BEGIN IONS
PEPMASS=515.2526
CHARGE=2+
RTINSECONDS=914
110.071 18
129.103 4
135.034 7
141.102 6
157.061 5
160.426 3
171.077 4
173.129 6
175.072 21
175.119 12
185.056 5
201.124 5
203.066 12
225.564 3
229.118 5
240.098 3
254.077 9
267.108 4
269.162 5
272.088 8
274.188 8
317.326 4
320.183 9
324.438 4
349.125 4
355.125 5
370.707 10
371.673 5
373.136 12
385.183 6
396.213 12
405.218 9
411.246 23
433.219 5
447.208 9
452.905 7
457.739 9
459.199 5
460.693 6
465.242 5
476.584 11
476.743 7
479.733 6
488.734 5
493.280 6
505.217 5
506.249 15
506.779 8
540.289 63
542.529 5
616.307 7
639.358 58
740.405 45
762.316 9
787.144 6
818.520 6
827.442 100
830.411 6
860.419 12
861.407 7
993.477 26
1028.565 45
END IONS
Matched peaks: 110.071 is imm(H), 173.129 is int TV-CO, 175.072 is a2, 175.119 is y1, 185.056 is b2-H2O, 201.124 is int TV, 203.066 is b2, 229.118 is int VE, 267.108 is int EH, 272.088 is b3-H2O, 274.188 is y2, 320.183 is y5(2+), 370.707 is y6(2+), 373.136 is b4-H2O, 405.218 is y7-H2O(2+), 411.246 is y3, 457.739 is y8(2+), 506.249 is prec-H2O(2+), 540.289 is y4, 639.358 is y5, 740.405 is y6, 827.442 is y7
Ranking:
1) DSSTVEHVR (confidence 99%)
Modifications: none
Share of listed intensity explained: 60%
Cleavages seen: 8 of 8
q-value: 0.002
Source protein: Cytoplasmic FMR1-interacting protein 2 (CYFIP2, Q96F07)
Position in protein: 1256-1264
Organism: Homo sapiens
Precursor neutral mass: 1028.491 Da
Order taken from the database: none

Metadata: The specimen is from Homo sapiens. Recorded for this sample: material: primary tumor tissue (colon); clinical group: colorectal adenocarcinoma; extract: HLA class I peptides (W6/32 immunoprecipitation). There was no protease digestion in this experiment. Acquired on Orbitrap Ascend.